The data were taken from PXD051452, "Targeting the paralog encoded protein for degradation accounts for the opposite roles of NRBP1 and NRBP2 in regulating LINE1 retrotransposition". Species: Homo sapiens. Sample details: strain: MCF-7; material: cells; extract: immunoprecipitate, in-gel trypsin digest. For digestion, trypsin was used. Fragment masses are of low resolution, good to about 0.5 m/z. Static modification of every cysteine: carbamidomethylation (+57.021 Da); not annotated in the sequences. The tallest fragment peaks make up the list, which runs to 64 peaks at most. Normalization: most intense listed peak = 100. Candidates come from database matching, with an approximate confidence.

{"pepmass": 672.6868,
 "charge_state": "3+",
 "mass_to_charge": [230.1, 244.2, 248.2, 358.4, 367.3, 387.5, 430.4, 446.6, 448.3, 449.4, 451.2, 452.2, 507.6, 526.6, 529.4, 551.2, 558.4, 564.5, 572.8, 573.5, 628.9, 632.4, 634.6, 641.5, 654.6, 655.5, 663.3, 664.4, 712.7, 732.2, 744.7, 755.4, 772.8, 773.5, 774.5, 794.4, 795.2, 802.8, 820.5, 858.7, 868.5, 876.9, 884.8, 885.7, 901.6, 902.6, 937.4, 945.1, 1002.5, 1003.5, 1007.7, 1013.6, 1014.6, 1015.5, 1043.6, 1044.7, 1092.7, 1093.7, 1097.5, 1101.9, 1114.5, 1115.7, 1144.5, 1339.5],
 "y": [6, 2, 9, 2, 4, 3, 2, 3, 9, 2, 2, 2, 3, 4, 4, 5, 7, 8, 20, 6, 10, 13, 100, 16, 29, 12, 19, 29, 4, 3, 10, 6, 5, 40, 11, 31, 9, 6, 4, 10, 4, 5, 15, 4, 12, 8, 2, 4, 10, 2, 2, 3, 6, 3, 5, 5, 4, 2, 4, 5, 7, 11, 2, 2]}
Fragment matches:
y18^3+	634.6
y7	773.5
y15^2+	794.4
y16^3+	572.8
b6-NH3	641.5
b17^2+	884.8
y8	901.6
y7 isotope	774.5
y10 or b11	1115.7
y9	1002.5
y14^2+	744.7
y4	448.3
y2	248.2
y8 isotope	902.6
b10	1014.6
y7-H2O	755.4
b16^2+	820.5
b5	529.4
y7^2+	387.5
b10 isotope	1015.5
y4 isotope	449.4
y9 isotope	1003.5
Match: DGQ[+0.9840]KVESGVLTKPVEAETK
Confidence in the match: 0.75
Other candidates: none of these - 0.25
Precursor neutral mass: 2015.039 Da